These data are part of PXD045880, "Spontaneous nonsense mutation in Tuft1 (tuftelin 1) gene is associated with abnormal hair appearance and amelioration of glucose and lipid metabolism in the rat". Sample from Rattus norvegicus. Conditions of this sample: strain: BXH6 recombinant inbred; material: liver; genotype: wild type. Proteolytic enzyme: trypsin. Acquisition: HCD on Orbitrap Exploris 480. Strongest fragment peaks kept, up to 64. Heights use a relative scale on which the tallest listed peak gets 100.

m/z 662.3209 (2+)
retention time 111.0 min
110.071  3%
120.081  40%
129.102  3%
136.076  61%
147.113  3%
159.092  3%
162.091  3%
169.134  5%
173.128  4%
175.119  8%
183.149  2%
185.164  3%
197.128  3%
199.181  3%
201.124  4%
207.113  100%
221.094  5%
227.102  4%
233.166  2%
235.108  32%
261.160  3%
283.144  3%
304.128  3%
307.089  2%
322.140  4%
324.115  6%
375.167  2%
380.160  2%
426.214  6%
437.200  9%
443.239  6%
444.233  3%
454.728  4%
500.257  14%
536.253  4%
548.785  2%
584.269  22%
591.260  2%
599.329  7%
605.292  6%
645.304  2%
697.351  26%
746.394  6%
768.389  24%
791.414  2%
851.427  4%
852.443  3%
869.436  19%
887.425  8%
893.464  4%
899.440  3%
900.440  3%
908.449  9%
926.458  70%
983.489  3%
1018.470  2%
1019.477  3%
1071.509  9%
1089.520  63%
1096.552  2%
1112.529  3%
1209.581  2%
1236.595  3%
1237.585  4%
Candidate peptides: {"SFYGTALFLC[Methylthio]R": 0.99}
Mods: methylthio (MMTS) blocking on C10; Elemental formula: C61H90N14O15S2; Theoretical neutral mass: 1322.6152 Da; Mass error: +9.1 ppm; From protein: Fatty acid synthase (Fasn, P12785); Protein positions: 1388-1398; Organism: Rattus norvegicus; Measured neutral mass: 1322.627 Da
Ion assignments: 175.119 is y1; 324.115 is y2; 437.200 is y3; 584.269 is y4; 697.351 is y5; 768.389 is y6; 869.436 is y7; 926.458 is y8; 1089.520 is y9; 1236.595 is y10; 235.108 is b2; 887.425 is b8; 307.089 is y2-NH3; 851.427 is y7-H2O; 426.214 is y7-H2O++; 908.449 is y8-H2O; 454.728 is y8-H2O++; 1071.509 is y9-H2O; 536.253 is y9-H2O++; 380.160 is b3-H2O; 207.113 is a2; 221.094 is int YG; 233.166 is int LF-CO; 261.160 is int LF; 304.128 is int YGT-H2O; 322.140 is int YGT; 120.081 is immonium F; 136.076 is immonium Y
Likely co-fragmented peptide: RLDMELEMAFFVGPGNR/3 at m/z 661.33, with 443.239 is y4; 500.257 is y5; 599.329 is y6; 645.304 is b5; 746.394 is y7; 893.464 is y8; 1018.470 is b8